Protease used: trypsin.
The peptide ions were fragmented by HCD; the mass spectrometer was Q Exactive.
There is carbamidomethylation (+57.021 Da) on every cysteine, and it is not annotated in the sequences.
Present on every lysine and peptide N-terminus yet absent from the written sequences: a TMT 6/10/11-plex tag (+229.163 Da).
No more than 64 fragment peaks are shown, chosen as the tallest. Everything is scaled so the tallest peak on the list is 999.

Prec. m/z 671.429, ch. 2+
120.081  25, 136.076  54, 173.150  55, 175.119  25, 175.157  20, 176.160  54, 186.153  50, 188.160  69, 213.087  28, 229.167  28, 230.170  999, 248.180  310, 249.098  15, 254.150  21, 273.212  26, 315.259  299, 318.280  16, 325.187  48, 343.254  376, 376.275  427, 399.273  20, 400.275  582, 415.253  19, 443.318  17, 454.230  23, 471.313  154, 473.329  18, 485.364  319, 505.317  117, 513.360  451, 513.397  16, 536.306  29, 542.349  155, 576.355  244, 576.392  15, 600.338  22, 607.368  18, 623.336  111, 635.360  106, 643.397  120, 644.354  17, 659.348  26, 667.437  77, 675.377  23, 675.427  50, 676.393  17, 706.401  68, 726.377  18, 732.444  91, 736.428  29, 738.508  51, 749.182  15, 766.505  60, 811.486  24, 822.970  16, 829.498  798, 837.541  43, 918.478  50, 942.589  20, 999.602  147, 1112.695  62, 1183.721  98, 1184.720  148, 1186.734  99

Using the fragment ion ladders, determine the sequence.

Taking the precursor at m/z 671.429 with its charge of 2+, we get a neutral mass of 1340.843 Da.

Here is the y series, read from the C-terminus and starting from water plus a proton (19.018):
y1 376.275: +357.257 = K(+229.16)
y2 505.317: +129.042 = E
y3 576.355: +71.038 = A
y4 675.427: +99.072 = V
y5 732.444: +57.017 = G
y6 829.498: +97.054 = P
y7 942.589: +113.091 = L/I
y8 999.602: +57.013 = G
Between the last y ion and the whole peptide (MH+): 342.25 = L/I with the terminal +229.16

We read the b series from the N-terminus, starting from a proton (1.007):
b1 343.254: +342.247 = L/I with the terminal +229.16
b2 400.275: +57.021 = G
b3 513.360: +113.085 = L/I
b5 667.437: +154.077 = tentatively G + P, order unknown
b6 766.505: +99.068 = V
b7 837.541: +71.036 = A
Remainder from the last b ion to MH+ minus water: 486.30 = tentatively E + K(+229.16), order unknown

IGLPGVAEK, calculated mass 1340.843 Da, is the peptide that was matched. These steps cannot tell L from I.

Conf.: 0.99
Annotated peaks: 376.275 is y1, 505.317 is y2, 576.355 is y3, 675.427 is y4, 732.444 is y5, 829.498 is y6, 415.253 is y6²⁺, 942.589 is y7, 999.602 is y8, 343.254 is b1, 400.275 is b2, 513.360 is b3, 667.437 is b5, 766.505 is b6, 837.541 is b7, 811.486 is y6-H2O, 315.259 is a1, 485.364 is a3, 738.508 is a6, 254.150 is int PGV, 325.187 is int GLPG, 454.230 is int PGVAE, 230.170 is cleaved tag